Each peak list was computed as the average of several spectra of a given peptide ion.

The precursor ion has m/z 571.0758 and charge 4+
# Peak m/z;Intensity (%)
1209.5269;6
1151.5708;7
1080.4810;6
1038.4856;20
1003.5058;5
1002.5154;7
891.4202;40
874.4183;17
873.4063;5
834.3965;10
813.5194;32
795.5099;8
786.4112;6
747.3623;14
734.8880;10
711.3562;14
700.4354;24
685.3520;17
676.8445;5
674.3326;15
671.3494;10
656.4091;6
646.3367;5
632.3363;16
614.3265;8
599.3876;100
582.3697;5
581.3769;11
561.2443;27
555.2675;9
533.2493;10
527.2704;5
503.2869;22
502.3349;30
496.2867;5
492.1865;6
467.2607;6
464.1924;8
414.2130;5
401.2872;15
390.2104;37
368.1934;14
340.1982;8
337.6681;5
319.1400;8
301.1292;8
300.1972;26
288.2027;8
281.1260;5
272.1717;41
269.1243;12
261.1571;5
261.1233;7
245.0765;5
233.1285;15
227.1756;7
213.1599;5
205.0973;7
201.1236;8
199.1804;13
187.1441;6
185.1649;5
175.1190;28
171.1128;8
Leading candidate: FGNVHGVYKPGNVVLTPTILR (very high)
Theoretical neutral mass: 2280.2743 Da; Matched intensity: 53%; From protein: Fructose-bisphosphate aldolase class 2 (fbaA, P0AB71); Order not fixed by the main ion series: F1-G2, V4-H5, G6-V7, P10-V13
Annotated peaks: y1 (175.1190) | y2 (288.2027) | y3 (401.2872) | y4 (502.3349) | y5 (599.3876) | y5(2+) (300.1972) | y6 (700.4354) | y7 (813.5194) | b2 (205.0973) | b3 (319.1400) | b5 (555.2675) | b7 (711.3562) | b8 (874.4183) | b9 (1002.5154) | b13(2+) (685.3520) | b14(2+) (734.8880) | y5-18 (581.3769) | y7-18 (795.5099) | b3-18 (301.1292) | b13-17(2+) (676.8445) | a5 (527.2704) | internal VL-28 (185.1649) | internal IL-28 (199.1804) | internal VL (213.1599) | internal IL (227.1756) | internal PGN (269.1243) | internal PGNV (368.1934) | internal PGNVV (467.2607) | b9 iso1 (1003.5058)

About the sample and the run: This one is from Escherichia coli. Fragment ions were generated by HCD.